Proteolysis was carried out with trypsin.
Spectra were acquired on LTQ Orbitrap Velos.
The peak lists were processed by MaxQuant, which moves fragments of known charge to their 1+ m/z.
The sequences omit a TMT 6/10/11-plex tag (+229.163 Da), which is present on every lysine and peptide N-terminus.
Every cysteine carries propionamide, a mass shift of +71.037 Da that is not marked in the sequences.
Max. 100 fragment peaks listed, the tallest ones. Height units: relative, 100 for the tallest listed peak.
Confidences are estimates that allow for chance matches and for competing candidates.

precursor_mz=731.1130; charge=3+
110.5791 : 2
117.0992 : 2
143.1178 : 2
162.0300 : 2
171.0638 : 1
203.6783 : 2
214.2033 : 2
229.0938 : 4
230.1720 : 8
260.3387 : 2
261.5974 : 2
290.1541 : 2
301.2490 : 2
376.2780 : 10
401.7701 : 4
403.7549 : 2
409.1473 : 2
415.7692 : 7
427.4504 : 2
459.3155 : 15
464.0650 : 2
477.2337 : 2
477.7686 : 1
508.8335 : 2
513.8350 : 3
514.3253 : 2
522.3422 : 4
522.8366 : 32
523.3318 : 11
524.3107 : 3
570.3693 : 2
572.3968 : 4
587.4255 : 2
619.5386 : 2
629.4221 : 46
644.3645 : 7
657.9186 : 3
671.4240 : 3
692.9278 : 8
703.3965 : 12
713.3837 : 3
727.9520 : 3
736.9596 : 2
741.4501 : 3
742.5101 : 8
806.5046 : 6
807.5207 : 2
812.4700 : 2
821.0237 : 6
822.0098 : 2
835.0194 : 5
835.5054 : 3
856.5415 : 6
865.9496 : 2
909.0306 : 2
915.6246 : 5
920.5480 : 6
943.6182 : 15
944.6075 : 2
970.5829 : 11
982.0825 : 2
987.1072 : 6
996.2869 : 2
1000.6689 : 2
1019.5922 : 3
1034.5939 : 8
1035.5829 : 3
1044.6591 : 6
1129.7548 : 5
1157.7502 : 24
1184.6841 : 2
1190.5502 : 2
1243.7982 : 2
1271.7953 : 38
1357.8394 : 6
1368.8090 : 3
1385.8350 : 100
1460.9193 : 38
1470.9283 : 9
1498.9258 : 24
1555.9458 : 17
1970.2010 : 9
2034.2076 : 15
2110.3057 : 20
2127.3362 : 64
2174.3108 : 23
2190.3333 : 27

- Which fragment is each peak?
  y1 +K 376.2780
y5 806.5046
y5++ 403.7549
y6 +N 920.5480
y7 +N 1034.5939
b1 +K 587.4255
b3++ +GW 415.7692
b4 +L 943.6182
b5 +T 1044.6591
b5++ 522.8366
b6 +I 1157.7502
b7 +N 1271.7953
b8 +N 1385.8350
b9 +I 1498.9258
b10 +G 1555.9458
b11++ +I 835.0194
y2-CH4SO 459.3155
y3-CH4SO 572.3968
y4-CH4SO 629.4221
y5-CH4SO 742.5101
b5-H2O++ 513.8350
b5-NH3++ 514.3253
b6-H2O++ 570.3693
b8-NH3 1368.8090
b9-NH3++ 741.4501
a4 915.6246
a6 1129.7548
a7 1243.7982
a8 1357.8394
a9 1470.9283
internal NN 229.0938
cleaved tag 230.1720

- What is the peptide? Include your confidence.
  KGWLTINNIGIM(ox)K
How sure: 0.99

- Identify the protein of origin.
  Dynamin-1 (Dnm1, P39053), residues 523 to 535.